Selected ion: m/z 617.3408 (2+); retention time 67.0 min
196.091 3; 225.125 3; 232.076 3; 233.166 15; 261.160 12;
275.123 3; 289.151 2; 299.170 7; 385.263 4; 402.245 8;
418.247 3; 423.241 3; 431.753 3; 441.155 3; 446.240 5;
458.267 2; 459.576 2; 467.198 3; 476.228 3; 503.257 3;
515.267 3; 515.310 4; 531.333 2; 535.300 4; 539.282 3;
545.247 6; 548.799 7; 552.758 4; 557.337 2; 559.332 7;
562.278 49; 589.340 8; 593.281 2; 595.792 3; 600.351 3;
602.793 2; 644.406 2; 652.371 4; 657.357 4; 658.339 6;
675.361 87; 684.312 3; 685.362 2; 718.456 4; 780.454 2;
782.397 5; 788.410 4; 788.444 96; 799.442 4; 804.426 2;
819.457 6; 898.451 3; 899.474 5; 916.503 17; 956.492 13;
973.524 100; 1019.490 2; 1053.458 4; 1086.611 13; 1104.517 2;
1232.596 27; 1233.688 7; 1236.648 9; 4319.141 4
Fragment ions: y3 at 402.245, y4 at 562.278, y5 at 675.361, y6 at 788.444, y7 at 916.503, y8 at 973.524, y9 at 1086.611, b2 at 261.160, b4 at 446.240, y4-NH3 at 545.247, y5-NH3 at 658.339, y7-NH3 at 899.474, y8-NH3 at 956.492, y9-NH3 2+ at 535.300, a2 at 233.166, a4 at 418.247, internal LGQ at 299.170, internal QILC(cam) at 515.267
Interpretation: FLGQILC(cam)LNR, probability 0.99
Molecular formula: C55H92N16O14S
Calculated monoisotopic mass: 1232.6700 Da
Matched intensity: 71%
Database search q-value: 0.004
Observed mass: 1232.667 Da

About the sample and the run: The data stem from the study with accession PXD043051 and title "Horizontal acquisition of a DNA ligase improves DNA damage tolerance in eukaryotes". Sample species: Adineta vaga. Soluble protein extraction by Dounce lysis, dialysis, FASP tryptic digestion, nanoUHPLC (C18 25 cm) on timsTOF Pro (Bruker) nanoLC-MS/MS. Enzyme used for proteolysis: trypsin. Measurements were performed with timsTOF Pro as the instrument.